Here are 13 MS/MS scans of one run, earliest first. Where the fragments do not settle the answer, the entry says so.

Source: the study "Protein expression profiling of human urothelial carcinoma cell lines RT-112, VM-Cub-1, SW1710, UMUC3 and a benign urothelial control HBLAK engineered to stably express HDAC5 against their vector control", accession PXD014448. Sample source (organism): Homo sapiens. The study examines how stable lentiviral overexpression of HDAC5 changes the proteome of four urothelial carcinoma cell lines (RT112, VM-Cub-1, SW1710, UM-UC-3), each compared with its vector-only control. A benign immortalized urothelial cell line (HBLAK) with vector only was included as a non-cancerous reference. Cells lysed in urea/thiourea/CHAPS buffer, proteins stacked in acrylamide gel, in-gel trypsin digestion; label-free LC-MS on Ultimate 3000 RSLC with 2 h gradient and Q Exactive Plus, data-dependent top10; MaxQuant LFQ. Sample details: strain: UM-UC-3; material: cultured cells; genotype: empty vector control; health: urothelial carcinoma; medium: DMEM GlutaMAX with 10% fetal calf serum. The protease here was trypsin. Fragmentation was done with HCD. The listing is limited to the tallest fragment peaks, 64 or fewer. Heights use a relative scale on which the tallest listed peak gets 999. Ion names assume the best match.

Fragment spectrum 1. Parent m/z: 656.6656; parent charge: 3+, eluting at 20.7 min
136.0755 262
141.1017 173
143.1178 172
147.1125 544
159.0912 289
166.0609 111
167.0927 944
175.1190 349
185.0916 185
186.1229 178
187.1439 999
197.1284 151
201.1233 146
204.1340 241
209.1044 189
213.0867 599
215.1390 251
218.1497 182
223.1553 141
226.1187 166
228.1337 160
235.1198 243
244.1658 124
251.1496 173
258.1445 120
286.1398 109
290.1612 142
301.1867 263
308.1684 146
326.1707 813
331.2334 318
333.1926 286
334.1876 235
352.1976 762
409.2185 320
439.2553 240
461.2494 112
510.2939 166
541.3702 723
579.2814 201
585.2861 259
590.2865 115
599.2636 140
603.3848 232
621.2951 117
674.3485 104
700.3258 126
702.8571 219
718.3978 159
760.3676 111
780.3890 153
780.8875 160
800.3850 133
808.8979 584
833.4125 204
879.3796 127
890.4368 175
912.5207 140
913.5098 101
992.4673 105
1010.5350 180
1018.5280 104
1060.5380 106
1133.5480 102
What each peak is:
ion	m/z
y(1)	147.11
y(2)	333.19
y(3)	461.25
y(4)	590.29
y(6)	833.41
y(7)	1018.53
y(8)	1133.55
y(11)^2+	702.86
y(12)^2+	760.37
y(13)^2+	808.90
y(14)^3+	585.29
b(2)	215.14
b(3)	352.20
y(13)-17^2+	800.39
b(2)-18	197.13
b(3)-18	334.19
b(8)-18^2+	409.22
a(2)	187.14
int(DLG)	286.14
int(PDL)	326.17
int(PDLGTD)	599.26
imm W	159.09
Possible sequences:
* TLHPDLGTDK[+57.0215]DKEQWK [possible]
* TLHPDLGTDKDK[+57.0215]EQWK [unlikely]
* TLHPDLGTDKD[+57.0215]KEQWK [unlikely]

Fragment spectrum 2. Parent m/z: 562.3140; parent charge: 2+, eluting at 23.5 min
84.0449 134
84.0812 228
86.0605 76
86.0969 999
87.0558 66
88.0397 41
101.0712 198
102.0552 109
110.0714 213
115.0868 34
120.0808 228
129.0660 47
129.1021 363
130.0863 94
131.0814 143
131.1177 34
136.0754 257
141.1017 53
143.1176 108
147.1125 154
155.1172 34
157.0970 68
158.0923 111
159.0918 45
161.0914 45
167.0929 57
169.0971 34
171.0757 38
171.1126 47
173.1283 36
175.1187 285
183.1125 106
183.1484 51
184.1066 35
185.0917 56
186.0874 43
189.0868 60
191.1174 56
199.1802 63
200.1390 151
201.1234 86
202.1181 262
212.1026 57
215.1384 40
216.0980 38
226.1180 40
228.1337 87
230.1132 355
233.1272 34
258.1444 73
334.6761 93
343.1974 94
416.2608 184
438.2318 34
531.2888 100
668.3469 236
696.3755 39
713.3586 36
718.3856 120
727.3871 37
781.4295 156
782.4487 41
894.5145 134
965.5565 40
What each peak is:
ion	m/z
y(1)	175.12
y(4)	416.26
y(5)	531.29
y(6)	668.35
y(6)^2+	334.68
y(7)	781.43
y(8)	894.51
y(9)	965.56
b(2)	230.11
b(3)	343.20
y(1)-17	158.09
b(2)-18	212.10
a(1)	131.08
a(2)	202.12
int(GL-28)	143.12
int(GL)	171.11
imm L/I	86.10
imm D	88.04
imm H	110.07
Possible sequences:
* [+57.0215]-TALIHDGLAR [likely]

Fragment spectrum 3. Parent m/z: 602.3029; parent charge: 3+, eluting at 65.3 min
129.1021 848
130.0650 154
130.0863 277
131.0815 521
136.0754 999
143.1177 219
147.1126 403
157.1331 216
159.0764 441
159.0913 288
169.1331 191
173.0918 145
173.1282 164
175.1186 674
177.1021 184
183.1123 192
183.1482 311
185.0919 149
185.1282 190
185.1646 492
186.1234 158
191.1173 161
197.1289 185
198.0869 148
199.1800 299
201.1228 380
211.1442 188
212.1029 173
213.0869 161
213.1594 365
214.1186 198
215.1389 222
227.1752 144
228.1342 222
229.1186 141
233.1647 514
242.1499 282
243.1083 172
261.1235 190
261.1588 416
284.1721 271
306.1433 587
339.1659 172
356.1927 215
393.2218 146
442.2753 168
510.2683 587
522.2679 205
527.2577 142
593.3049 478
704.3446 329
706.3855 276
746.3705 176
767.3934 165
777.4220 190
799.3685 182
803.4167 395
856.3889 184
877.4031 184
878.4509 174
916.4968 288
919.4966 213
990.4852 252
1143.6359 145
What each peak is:
ion	m/z
y(1)	175.12
y(3)	393.22
y(4)	522.27
y(5)	593.30
y(6)	706.39
y(7)	777.42
b(6)	799.37
b(7)	856.39
Possible sequences:
* [+57.0215]-NRLENDGATALAEAFR [unlikely]

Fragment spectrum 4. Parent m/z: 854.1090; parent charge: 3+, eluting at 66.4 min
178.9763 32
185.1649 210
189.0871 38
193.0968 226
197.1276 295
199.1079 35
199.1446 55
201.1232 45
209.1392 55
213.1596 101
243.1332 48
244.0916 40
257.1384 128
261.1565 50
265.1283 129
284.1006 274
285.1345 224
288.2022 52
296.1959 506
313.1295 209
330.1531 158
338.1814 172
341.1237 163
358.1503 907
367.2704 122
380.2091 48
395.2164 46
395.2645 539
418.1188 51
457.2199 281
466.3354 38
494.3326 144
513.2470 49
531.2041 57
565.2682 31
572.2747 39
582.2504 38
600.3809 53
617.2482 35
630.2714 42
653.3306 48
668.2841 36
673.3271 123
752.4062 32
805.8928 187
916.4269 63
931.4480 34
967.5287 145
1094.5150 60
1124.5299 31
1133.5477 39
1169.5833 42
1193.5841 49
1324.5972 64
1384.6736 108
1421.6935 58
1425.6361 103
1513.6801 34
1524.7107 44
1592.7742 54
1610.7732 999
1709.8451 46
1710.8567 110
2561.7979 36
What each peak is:
ion	m/z
y(2)	288.20
y(5)	600.38
y(8)	967.53
y(10)	1169.58
y(13)	1384.67
y(15)	1610.77
y(15)^2+	805.89
y(16)	1709.85
b(2)	358.15
b(3)	457.22
b(5)	653.33
b(6)	752.41
b(22)^2+	1193.58
y(15)-18	1592.77
a(1)	193.10
a(2)	330.15
int(VP)	197.13
int(VV)	199.14
int(VPV)	296.20
int(VPVV)	395.26
int(PVVVV)	494.33
Possible sequences:
* [+57.0215]-YHVPVVVVPEGSASDTHEQAILR [possible]
* YH[+57.0215]VPVVVVPEGSASDTHEQAILR [unlikely]

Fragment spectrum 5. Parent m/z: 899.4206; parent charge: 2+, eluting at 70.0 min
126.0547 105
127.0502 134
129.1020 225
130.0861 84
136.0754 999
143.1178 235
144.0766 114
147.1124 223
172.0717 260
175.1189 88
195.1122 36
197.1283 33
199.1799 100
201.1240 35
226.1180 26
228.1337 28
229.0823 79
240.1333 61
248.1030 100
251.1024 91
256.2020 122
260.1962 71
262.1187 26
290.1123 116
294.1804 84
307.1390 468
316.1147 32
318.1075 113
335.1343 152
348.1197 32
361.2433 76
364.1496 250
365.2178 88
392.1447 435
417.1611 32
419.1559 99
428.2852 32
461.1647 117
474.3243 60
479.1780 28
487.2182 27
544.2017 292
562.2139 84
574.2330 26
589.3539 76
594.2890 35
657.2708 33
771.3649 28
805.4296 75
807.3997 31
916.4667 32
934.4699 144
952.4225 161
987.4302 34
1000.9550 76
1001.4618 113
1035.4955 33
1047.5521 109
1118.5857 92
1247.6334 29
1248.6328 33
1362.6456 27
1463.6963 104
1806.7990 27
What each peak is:
ion	m/z
y(1)	147.11
y(2)	260.20
y(3)	361.24
y(4)	474.32
y(5)	589.35
y(7)	805.43
y(8)	934.47
y(9)	1047.55
y(10)	1118.59
y(11)	1247.63
y(13)	1463.70
b(1)	172.07
b(2)	335.13
y(1)-18	129.10
y(1)-17	130.09
y(8)-18	916.47
b(2)-17	318.11
b(3)-17	419.16
a(1)	144.08
a(2)	307.14
int(DEA)	316.11
int(TDEA)	417.16
imm Y	136.08
y(11) iso1	1248.63
Possible sequences:
* [+57.0215]-NYTDEAIETDDLTIK [probable]
Mods: carbamidomethylation on the N-terminus

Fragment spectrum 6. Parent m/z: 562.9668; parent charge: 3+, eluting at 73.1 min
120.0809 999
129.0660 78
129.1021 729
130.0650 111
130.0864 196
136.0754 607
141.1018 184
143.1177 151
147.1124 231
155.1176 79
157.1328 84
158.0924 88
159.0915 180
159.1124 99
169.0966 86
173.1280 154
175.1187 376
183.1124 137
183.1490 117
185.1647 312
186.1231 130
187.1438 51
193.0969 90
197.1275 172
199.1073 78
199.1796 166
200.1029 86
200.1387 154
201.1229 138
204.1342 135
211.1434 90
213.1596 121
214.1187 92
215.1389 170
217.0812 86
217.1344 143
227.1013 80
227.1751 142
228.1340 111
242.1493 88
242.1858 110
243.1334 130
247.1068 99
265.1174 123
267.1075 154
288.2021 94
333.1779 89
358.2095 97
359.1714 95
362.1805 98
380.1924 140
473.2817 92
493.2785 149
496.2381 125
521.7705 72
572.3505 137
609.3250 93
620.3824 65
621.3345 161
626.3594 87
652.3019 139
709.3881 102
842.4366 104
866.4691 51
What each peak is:
ion	m/z
y(1)	147.11
y(2)	333.18
y(3)	496.24
y(4)	609.33
b(2)	267.11
b(3)	380.19
b(4)	493.28
b(5)	621.33
y(1)-18	129.10
y(1)-17	130.09
b(3)-18	362.18
int(PFN)	359.17
imm F	120.08
imm Y	136.08
Possible sequences:
* HELLQPFNVLYE[+57.0215]K [likely]

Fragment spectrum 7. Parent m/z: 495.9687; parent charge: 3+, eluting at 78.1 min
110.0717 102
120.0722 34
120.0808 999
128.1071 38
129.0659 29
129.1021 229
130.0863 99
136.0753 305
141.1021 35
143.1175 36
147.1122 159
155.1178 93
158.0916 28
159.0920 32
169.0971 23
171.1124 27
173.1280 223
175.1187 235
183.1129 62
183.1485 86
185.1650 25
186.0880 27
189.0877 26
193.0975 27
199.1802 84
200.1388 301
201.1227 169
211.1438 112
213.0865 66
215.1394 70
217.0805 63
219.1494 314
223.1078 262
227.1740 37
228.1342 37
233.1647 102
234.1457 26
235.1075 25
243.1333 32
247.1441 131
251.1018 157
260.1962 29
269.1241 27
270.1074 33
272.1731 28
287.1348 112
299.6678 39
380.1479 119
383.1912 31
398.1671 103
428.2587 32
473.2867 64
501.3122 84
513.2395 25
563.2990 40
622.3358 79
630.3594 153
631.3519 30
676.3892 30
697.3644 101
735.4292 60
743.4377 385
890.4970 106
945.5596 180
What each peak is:
ion	m/z
y(1)	175.12
y(2)	272.17
y(6)	622.34
y(7)	735.43
y(9)	945.56
y(9)^2+	473.29
b(1)	129.07
b(2)	228.13
b(4)	428.26
y(1)-17	158.09
a(2)	200.14
imm H	110.07
Possible sequences:
* [+57.0215]-AVSILPLLGHGVPR [likely]

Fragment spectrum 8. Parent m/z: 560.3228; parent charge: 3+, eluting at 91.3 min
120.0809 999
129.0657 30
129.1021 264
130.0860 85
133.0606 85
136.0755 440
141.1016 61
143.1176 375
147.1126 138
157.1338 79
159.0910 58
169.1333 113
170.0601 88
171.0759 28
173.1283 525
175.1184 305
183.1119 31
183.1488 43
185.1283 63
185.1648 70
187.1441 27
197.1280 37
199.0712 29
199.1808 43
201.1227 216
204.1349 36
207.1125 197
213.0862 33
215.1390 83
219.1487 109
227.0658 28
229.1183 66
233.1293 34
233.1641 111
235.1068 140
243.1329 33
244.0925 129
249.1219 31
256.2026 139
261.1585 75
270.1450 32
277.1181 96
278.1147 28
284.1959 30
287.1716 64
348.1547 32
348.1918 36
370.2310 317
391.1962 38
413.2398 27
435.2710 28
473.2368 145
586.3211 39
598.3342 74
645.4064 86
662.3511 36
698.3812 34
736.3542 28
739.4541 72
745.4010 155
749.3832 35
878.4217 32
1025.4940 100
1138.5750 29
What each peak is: nothing assigned
Possible sequences: unassigned

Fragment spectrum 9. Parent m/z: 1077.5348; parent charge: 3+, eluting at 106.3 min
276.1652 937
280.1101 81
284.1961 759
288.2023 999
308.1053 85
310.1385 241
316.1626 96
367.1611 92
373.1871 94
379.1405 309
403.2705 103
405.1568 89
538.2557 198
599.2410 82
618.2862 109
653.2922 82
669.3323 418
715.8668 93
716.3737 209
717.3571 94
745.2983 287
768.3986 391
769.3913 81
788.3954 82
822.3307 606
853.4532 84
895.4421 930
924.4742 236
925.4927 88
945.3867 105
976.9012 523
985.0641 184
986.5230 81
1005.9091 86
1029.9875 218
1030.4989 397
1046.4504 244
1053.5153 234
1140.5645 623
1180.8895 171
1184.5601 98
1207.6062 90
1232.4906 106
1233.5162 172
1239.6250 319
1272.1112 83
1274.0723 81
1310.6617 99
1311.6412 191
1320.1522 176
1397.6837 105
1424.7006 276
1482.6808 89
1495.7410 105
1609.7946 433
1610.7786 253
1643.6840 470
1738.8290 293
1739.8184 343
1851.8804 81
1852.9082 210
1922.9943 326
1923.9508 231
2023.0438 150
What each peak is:
ion	m/z
y(2)	288.20
y(5)	669.33
y(6)	768.40
y(8)	924.47
y(9)	1053.52
y(10)	1140.56
y(11)	1239.63
y(12)	1310.66
y(13)	1424.70
y(14)	1495.74
y(15)	1609.79
y(16)	1738.83
y(25)^2+	1320.15
b(3)	284.20
y(25)-17^2+	1311.64
int(PFA)	316.16
int(AFC[+57.0215])	379.14
int(FC[+57.0215]P)	405.16
int(PFASSQ)	618.29
y(16) iso1	1739.82
Possible sequences:
* LVAFC[+57.0215]PFASSQVALENANAVSEGVVHEDLR isolated at M+1 [possible]
* LVAFC[+57.0215]PFASSQVALEN[+0.9840]ANAVSEGVVHEDLR [unlikely]

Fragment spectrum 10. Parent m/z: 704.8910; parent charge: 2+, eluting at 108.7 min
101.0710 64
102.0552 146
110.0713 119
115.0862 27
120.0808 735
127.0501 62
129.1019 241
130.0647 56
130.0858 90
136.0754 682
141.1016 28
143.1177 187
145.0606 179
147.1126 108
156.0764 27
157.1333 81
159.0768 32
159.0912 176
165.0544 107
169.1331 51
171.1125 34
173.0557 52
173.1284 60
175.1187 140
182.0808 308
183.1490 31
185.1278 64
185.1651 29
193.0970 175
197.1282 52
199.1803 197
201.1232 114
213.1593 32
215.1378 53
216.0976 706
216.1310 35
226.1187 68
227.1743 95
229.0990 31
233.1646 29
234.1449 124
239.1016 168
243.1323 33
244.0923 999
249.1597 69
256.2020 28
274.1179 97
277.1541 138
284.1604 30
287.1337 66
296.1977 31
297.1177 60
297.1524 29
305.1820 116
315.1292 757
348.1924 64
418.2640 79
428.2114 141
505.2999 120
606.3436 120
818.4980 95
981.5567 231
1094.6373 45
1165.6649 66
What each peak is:
ion	m/z
y(1)	147.11
y(2)	234.14
y(3)	305.18
y(4)	418.26
y(5)	505.30
y(6)	606.34
y(8)	818.50
y(9)	981.56
y(10)	1094.64
y(11)	1165.66
b(1)	173.06
b(2)	244.09
b(3)	315.13
b(4)	428.21
y(1)-18	129.10
y(1)-17	130.09
y(2)-18	216.13
b(3)-18	297.12
a(1)	145.06
a(2)	216.10
a(3)	287.13
int(AI-28)	157.13
int(AS)	159.08
int(VT-28)	173.13
int(AI)	185.13
int(LV-28)	185.17
int(VT)	201.12
int(LV)	213.16
int(IY-28)	249.16
int(IY)	277.15
int(AIY)	348.19
imm Y	136.08
Possible sequences:
* [+57.0215]-DAAIYLVTSLASK [probable]
Mods: carbamidomethylation on the N-terminus

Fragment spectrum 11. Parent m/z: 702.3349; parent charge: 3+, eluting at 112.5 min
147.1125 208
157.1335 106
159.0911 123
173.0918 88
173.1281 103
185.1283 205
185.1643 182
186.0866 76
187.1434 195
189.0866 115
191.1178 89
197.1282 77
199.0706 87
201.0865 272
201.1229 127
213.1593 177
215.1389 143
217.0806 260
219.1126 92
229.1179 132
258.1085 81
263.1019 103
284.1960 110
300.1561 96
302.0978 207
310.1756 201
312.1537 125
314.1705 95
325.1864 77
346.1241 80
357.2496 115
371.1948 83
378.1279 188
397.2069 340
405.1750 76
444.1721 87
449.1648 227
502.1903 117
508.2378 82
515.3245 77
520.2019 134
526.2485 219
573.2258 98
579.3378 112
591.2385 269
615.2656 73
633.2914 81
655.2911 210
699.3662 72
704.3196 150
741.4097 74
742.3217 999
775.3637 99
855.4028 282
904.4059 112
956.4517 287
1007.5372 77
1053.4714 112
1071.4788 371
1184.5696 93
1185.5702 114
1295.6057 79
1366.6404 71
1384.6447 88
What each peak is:
ion	m/z
y(6)	633.29
Possible sequences:
* IQAAASTPTNATAASDANTGDR isolated at M+1 [unlikely]
* AEGVALTNATGAVESTSQAGDR [unlikely]

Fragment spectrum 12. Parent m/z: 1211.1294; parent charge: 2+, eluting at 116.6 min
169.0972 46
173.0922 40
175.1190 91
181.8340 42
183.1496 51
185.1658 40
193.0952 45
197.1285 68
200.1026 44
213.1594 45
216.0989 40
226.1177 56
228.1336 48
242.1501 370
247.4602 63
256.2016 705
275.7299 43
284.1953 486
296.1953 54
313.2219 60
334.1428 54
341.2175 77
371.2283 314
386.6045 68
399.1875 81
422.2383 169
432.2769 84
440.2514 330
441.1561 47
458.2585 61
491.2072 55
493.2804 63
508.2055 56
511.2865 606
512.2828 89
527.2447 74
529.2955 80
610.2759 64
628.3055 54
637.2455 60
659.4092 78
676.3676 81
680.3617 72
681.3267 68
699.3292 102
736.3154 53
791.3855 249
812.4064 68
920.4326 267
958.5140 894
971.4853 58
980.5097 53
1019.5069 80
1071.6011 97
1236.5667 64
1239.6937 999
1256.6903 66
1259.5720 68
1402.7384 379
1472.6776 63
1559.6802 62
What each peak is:
ion	m/z
y(4)	432.28
y(6)	659.41
y(9)	958.51
y(10)	1071.60
y(12)	1239.69
y(13)	1402.74
b(2)	284.20
b(3)	371.23
b(4)	458.26
b(5)	529.30
b(6)	676.37
b(7)	791.39
b(8)	920.43
b(9)	1019.51
y(3)-18	313.22
b(4)-18	440.25
b(5)-18	511.29
a(2)	256.20
int(PA)	169.10
int(TA)	173.09
int(VQ)	228.13
int(PSDV)	399.19
int(PSDVQ)	527.24
Possible sequences:
* [+57.0215]-LLSSAFDEVYPALPSDVQTAIK [likely]

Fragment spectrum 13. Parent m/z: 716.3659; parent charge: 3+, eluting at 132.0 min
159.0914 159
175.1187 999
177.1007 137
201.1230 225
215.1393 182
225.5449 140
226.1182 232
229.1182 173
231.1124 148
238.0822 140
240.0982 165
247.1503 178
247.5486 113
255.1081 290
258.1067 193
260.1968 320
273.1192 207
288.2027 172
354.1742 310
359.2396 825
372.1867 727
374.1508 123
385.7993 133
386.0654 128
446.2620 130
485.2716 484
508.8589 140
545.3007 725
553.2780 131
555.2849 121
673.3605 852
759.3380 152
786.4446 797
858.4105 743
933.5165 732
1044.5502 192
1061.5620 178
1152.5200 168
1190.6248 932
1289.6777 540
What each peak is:
ion	m/z
y(1)	175.12
y(3)	359.24
y(5)	545.30
y(6)	673.36
y(7)	786.44
y(8)	933.52
y(9)	1061.56
y(10)	1190.62
y(11)	1289.68
b(2)	273.12
b(3)	372.19
b(4)	485.27
b(6)	759.34
b(7)	858.41
y(9)-17	1044.55
b(2)-18	255.11
b(3)-18	354.17
int(TV)	201.12
int(VE)	229.12
int(EQ-18)	240.10
int(EQ)	258.11
int(C[+57.0215]NV)	374.15
Possible sequences:
* [+57.0215]-NTVLC[+57.0215]NVVEQFLQADLAR [likely]